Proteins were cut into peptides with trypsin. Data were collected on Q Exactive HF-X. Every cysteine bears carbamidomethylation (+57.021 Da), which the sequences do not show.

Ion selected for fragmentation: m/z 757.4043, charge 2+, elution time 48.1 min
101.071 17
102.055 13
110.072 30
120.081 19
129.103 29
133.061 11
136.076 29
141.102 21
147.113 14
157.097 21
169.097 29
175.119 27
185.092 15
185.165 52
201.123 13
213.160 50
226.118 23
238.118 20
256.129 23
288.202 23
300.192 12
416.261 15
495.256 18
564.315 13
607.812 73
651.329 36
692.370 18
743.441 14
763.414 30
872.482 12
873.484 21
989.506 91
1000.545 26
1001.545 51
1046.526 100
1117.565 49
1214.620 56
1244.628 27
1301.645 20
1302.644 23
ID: VLSPAGPEAQFELR (99%)
Calculated monoisotopic mass: 1512.7936 Da
Precursor error: +0.3 ppm
Share of listed intensity explained: 75%
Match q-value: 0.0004
Explained peaks: imm Q = 101.07, imm E = 102.06, imm F = 120.08, int(PA-CO) = 141.10, int(PA) = 169.10, y1 = 175.12, int(SP) = 185.09, a2 = 185.17, int(LS) = 201.12, b2 = 213.16, int(PAG) = 226.12, int(SPA-H2O) = 238.12, int(SPA) = 256.13, y2 = 288.20, b3 = 300.19, y8++ = 495.26, y4 = 564.32, y11++ = 607.81, y12++ = 651.33, y5 = 692.37, y6 = 763.41, y8 = 989.51, y9 = 1046.53, y10 = 1117.57, y11 = 1214.62, y12 = 1301.65, y12 13C = 1302.64
Another precursor seems to contribute: VGIDQGAEIVDVAAR/2 at m/z 756.91, with b2 = 157.10, y4 = 416.26, y7 = 743.44, y8 = 872.48, y10 = 1000.55